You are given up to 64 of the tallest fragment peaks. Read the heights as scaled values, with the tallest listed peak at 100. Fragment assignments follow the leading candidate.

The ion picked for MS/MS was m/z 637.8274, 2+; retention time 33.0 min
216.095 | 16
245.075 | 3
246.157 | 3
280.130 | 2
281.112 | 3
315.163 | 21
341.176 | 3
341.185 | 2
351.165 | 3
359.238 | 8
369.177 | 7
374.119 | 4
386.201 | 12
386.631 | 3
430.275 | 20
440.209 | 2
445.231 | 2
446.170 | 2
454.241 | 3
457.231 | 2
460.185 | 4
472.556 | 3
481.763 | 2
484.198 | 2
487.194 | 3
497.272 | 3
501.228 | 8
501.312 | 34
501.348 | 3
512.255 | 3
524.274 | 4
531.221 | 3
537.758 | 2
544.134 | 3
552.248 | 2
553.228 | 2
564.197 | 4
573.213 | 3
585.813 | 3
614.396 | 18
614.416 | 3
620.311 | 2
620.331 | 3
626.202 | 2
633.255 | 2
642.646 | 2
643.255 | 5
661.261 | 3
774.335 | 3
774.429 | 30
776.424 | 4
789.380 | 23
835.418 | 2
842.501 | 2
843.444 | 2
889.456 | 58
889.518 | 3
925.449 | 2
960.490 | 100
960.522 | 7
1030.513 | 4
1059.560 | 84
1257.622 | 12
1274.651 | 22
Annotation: 246.157 -> y2 +AR; 359.238 -> y3 +I; 430.275 -> y4 +A; 501.312 -> y5 +A; 614.396 -> y6 +I; 774.429 -> y7 +C[Carbamidomethyl]; 889.456 -> y8 +D; 445.231 -> y8++; 960.490 -> y9 +A; 1059.560 -> y10 +V; 216.095 -> b2 +SQ; 315.163 -> b3 +V; 386.201 -> b4 +A; 501.228 -> b5 +D; 661.261 -> b6 +C[Carbamidomethyl]; 774.335 -> b7 +I; 369.177 -> b4-NH3; 484.198 -> b5-NH3; 643.255 -> b6-H2O; 1274.651 -> precursor; 446.170 -> internal-VADC[Carbamidomethyl]; 460.185 -> internal-ADC[Carbamidomethyl]I
Peptide: SQVADC[Carbamidomethyl]IAAIAR
Match probability: 99%
Mods: carbamidomethylation on C6 | Formula: C52H91N17O18S | Monoisotopic mass: 1273.6449 Da | Precursor error: -3.6 ppm | Cleavages seen: 9 of 11 | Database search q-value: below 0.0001 | From protein: Phosphate-specific transport system accessory protein PhoU homolog (phoU, B8GYG5) | Residues: 29-40 | Neutral mass: 1273.640 Da | Stretches of unproven order: S1-Q2, A11-R12

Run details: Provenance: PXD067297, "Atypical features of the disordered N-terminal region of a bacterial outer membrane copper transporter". Origin (species): Caulobacter vibrioides NA1000. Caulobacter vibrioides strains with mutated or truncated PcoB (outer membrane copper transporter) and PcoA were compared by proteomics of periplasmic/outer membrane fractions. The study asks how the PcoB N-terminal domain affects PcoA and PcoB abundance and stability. Sample conditions: strain: NA1000; medium: PYE. enzyme=trypsin. Which instrument? timsTOF Pro.